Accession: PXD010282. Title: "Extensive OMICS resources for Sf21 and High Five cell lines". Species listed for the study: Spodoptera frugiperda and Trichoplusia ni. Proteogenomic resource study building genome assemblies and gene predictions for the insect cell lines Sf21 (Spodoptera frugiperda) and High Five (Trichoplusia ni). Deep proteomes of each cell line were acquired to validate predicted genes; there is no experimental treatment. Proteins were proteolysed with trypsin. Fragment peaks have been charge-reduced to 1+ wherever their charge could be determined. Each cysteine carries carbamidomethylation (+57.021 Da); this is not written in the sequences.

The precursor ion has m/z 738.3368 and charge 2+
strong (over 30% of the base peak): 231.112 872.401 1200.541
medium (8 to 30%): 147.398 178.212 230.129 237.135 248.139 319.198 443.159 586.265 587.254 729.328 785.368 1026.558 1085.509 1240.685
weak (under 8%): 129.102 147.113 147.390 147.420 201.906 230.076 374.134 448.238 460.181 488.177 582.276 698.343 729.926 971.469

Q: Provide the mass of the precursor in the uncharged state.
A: That works out to 1474.659 Da: (m/z − 1.00728) × 2.

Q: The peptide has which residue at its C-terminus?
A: Lysine, symbol K.

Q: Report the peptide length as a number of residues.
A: Length: 13 residues.

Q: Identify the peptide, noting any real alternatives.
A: QFDNVSSSYEATK
Conf.: 0.99

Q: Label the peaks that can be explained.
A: 147.113 y1, 319.198 y3, 448.238 y4, 698.343 y6, 785.368 y7, 872.401 y8, 971.469 y9, 1085.509 y10, 1200.541 y11, 129.102 y1-H2O, 374.134 b3-NH3, 488.177 b4-NH3, 586.265 b5-H2O, 587.254 b5-NH3, 248.139 a2, 729.328 parent-H2O^2, 230.076 int. DN

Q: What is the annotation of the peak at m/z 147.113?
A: The ion at m/z 147.113 is y1, corresponding to the last residue (K), charge 1+.

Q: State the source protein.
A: Protein Spindly (LOC113495390, A0A7E5VNI9, Trichoplusia ni), residues 33 to 45.